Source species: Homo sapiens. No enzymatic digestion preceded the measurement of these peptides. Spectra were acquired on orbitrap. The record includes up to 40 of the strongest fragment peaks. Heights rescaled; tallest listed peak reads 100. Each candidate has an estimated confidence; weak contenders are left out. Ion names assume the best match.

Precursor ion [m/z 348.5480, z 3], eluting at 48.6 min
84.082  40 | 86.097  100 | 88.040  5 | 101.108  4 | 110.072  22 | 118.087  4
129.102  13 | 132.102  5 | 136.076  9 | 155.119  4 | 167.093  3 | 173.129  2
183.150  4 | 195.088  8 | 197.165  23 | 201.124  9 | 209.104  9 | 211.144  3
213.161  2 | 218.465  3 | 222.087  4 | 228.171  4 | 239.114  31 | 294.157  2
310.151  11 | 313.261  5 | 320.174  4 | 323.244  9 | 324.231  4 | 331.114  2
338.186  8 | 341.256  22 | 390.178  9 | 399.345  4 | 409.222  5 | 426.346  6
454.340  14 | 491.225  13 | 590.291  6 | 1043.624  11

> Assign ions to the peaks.
390.178,y3+ +HAY
491.225,y4+ +T
590.291,y5+ +V
228.171,b2+ +KV
341.256,b3+ +I
454.340,b4+ +I
211.144,b2-NH3+
323.244,b3-H2O+
324.231,b3-NH3+
101.108,a1+
313.261,a3+
426.346,a4+
1043.624,prec+
173.129,internal VT-CO
201.124,internal VT
209.104,internal HA
213.161,internal VI
239.114,internal TH
310.151,internal THA
320.174,internal VTH-H2O
338.186,internal VTH
409.222,internal VTHA
84.082,imm. K-NH3
86.097,imm. L/I
110.072,imm. H
136.076,imm. Y

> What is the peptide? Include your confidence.
KVIIVTHAY
Match confidence: 99%

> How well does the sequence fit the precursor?
Calculated m/z 348.5464 implies an error of +4.5 ppm.